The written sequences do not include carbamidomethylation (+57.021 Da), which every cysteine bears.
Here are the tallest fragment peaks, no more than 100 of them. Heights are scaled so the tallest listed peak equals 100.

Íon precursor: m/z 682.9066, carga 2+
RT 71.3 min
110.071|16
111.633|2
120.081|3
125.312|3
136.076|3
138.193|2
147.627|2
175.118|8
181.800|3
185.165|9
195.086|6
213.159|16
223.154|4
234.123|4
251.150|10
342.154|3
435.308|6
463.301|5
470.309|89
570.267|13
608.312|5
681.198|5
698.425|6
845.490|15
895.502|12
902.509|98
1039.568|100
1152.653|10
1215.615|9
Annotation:
H immonium	110.071
F immonium	120.081
y1	175.118
a2	185.165
int(HG)	195.086
b2	213.159
int(IH-CO)	223.154
int(IH)	251.150
int(HGF)	342.154
a4	435.308
b4	463.301
y4	470.309
y6	698.425
y7	845.490
b8	895.502
y8	902.509
y9	1039.568
y10	1152.653
Shortlist: {"LVIHGFLDPVVR": "very strong, 99%"}
Modified residues: none
Precursor error: +0.8 ppm
Bonds covered: 7 of 11
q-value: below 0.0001
Observed mass: 1363.799 Da
Stretches of unproven order: L1-V2, L7-D8, P9-V11

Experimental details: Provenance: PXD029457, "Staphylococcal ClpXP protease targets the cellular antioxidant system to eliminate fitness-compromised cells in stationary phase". This one is from Staphylococcus aureus. Cleaved with trypsin. Which instrument? Orbitrap Fusion Lumos.